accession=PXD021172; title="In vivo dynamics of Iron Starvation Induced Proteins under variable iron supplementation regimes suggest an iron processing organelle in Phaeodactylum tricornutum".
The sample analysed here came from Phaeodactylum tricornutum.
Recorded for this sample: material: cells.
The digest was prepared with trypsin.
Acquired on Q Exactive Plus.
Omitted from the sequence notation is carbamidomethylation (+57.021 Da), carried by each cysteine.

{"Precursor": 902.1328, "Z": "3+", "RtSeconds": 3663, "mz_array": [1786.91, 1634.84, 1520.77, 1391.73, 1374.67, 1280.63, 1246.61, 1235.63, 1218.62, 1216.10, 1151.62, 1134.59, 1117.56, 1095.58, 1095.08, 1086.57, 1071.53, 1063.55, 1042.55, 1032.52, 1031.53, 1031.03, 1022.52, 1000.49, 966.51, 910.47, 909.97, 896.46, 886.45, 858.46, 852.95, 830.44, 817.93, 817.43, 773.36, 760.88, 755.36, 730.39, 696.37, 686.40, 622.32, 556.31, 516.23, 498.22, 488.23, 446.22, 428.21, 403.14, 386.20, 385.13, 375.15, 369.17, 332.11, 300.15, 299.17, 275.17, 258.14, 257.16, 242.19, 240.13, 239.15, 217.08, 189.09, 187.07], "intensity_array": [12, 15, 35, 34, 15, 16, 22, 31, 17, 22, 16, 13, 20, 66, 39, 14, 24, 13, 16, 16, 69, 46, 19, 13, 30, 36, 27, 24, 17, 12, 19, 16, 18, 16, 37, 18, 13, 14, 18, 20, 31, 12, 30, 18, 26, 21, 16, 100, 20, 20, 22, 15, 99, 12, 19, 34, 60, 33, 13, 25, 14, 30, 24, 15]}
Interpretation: SEDALKELNAIEGVTAIRGDAFEQK 0.99
Modified residues: none; Share of listed intensity explained: 84%; Organism: Phaeodactylum tricornutum; Neutral mass: 2703.377 Da; Residues the ladder does not order: S1-E2, G13-V14, I17-G19, A21-E23, Q24-K25
Identified fragments: 275.17 = y2, 622.32 = y5, 369.17 = y6++, 1063.55 = y9, 1134.59 = y10, 1235.63 = y11, 1391.73 = y13, 696.37 = y13++, 1520.77 = y14, 760.88 = y14++, 817.43 = y15++, 852.95 = y16++, 909.97 = y17++, 966.51 = y18++, 1031.03 = y19++, 1095.08 = y20++, 1151.62 = y21++, 217.08 = b2, 332.11 = b3, 403.14 = b4, 516.23 = b5, 773.36 = b7, 886.45 = b8, 1000.49 = b9, 1071.53 = b10, 257.16 = y2-H2O, 258.14 = y2-NH3, 386.20 = y3-H2O, 1117.56 = y10-NH3, 1218.62 = y11-NH3, 1022.52 = y19-NH3++, 1086.57 = y20-NH3++, 385.13 = b4-H2O, 498.22 = b5-H2O, 755.36 = b7-H2O, 189.09 = a2, 375.15 = a4, 488.23 = a5, 858.46 = a8, 896.46 = prec-NH3+++, 187.07 = int DA, 242.19 = int LK, 299.17 = int LNA, 300.15 = int DAL, 428.21 = int ELNA, 817.93 = y15++ iso1, 910.47 = y17++ iso1, 1031.53 = y19++ iso1, 1095.58 = y20++ iso1